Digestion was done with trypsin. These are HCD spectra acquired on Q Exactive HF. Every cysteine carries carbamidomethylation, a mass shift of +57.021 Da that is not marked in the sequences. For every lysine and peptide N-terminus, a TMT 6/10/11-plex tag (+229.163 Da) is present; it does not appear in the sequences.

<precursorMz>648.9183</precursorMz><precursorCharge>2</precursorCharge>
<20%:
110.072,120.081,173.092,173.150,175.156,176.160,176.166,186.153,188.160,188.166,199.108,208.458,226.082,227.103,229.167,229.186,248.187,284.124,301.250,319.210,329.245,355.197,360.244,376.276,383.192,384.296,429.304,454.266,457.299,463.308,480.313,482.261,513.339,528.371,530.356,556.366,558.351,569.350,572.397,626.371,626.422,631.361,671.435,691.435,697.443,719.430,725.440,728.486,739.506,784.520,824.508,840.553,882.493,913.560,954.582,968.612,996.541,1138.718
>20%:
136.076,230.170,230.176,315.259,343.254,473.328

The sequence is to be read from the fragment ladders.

Precursor neutral mass is 1295.822 Da (m/z 648.9183, charge state 2+).

Beginning at water plus a proton (19.018), read the y ions from the C-terminus:
y1 376.276: +357.258 = K(+229.16)
y2 473.328: +97.052 = P
y3 572.397: +99.069 = V
y? 728.486: +156.089 = a gap that could be R, or G + V
y? 954.582: +226.096 = a gap that could be E + P
Gap from the last y ion to MH+: 342.25 = L/I with the terminal +229.16

In the b series, reading runs from the N-terminus and begins at a proton (1.007):
b1 343.254: +342.247 = L/I with the terminal +229.16
b3 569.350: +226.096 = a gap that could be E + P
b4 626.371: +57.021 = G
b5 725.440: +99.069 = V
b6 824.508: +99.068 = V
MH+ less water exceeds the last b ion by 454.31, corresponding to a gap that could be K(+229.16) + P

Result: L[226.096 Da]GVVPK, incomplete where a mass is shown. Each L may be isoleucine.

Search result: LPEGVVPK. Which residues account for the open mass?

PE weighs 226.095, for the gap of 226.096.
The peptide's calculated mass is 1295.822 Da.

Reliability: confident
Peak annotations: 376.276 = y1 +K; 473.328 = y2 +P; 572.397 = y3 +V; 728.486 = y5 +GV; 954.582 = y7 +PE; 343.254 = b1 +L; 569.350 = b3 +PE; 626.371 = b4 +G; 725.440 = b5 +V; 824.508 = b6 +V; 315.259 = a1; 697.443 = a5; 284.124 = PEG internal; 383.192 = PEGV internal; 482.261 = PEGVV internal; 230.170 = cleaved tag